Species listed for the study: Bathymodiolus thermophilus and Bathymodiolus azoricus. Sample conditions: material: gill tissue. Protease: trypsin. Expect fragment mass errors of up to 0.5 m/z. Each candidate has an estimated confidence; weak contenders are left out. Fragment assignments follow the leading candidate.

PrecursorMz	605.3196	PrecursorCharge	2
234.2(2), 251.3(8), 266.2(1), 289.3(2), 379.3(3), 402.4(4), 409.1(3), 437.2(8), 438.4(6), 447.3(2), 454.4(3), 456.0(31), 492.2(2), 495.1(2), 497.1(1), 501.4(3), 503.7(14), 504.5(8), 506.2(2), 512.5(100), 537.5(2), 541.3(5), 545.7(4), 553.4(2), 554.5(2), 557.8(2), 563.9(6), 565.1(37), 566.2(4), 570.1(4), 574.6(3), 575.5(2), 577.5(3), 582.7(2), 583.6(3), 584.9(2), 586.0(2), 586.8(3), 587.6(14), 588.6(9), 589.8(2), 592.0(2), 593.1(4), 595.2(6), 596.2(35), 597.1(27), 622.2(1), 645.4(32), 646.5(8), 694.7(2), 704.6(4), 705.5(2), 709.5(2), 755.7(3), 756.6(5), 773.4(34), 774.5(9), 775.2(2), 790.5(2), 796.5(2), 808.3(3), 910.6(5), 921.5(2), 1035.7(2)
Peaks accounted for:
- y3, 402.4
- y4, 501.4
- y6, 645.4
- y7, 773.4
- y8, 910.6
- y8^2+, 456.0
- y9^2+, 512.5
- b4, 437.2
- b5, 565.1
- b7, 709.5
- b8, 808.3
- y7-NH3, 756.6
- b8-H2O, 790.5
- a4, 409.1
- y9-H2O^2+ or y9-NH3^2+, 503.7
- precursor-H2O^2+, 596.2
- b5 13C, 566.2
- y6 13C, 646.5
- y7 13C, 774.5
First choice: ADIHQGSVLNR
Match confidence: 0.99
Competing matches: -
Mods: none
Chemical formula: C50H84N18O17
Theoretical neutral mass: 1208.6262 Da
Share of listed intensity explained: 67%
Bond coverage: 6 of 10
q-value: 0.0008